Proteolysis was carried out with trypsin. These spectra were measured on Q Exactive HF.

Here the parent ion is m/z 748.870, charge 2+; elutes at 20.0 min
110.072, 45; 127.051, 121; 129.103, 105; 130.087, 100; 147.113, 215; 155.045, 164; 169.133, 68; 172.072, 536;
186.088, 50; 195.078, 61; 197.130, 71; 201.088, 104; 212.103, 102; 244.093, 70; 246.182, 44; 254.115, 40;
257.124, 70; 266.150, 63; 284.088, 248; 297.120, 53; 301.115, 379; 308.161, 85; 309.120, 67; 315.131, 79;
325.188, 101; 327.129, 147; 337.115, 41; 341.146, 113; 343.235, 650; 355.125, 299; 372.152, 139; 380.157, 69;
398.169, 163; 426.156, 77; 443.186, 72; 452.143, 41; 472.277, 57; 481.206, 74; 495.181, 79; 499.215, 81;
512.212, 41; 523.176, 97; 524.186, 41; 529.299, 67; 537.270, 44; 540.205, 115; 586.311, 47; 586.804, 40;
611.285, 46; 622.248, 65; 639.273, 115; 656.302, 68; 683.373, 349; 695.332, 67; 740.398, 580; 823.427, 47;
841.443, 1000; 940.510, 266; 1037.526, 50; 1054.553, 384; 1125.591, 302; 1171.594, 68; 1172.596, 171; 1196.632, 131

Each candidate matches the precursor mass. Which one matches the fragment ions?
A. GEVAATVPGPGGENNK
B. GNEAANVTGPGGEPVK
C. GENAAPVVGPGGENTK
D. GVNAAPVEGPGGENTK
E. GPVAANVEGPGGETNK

Answer: B
Tally of matched b and y ions: 1 for A, 17 for B, 7 for C, 1 for D and 2 for E.

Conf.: almost certain, 99%
Peaks accounted for:
129.10 y1-18
130.09 y1-17
147.11 y1
155.05 b2-17
169.13 internal PV-28
172.07 b2
186.09 internal AN
197.13 internal PV
201.09 internal EA
212.10 internal GPG
244.09 internal NE
246.18 y2
257.12 internal AAN
284.09 b3-17
297.12 internal NEA-18
301.12 b3
315.13 internal NEA
341.15 internal PGGE
343.24 y3
355.13 b4-17
372.15 b4
443.19 b5
472.28 y4
529.30 y5
537.27 internal PGGEPV
540.21 b6-17
639.27 b7-17
656.30 b7
683.37 y7
740.40 y8
823.43 y9-18
841.44 y9
940.51 y10
1037.53 y11-17
1054.55 y11
1125.59 y12
1196.63 y13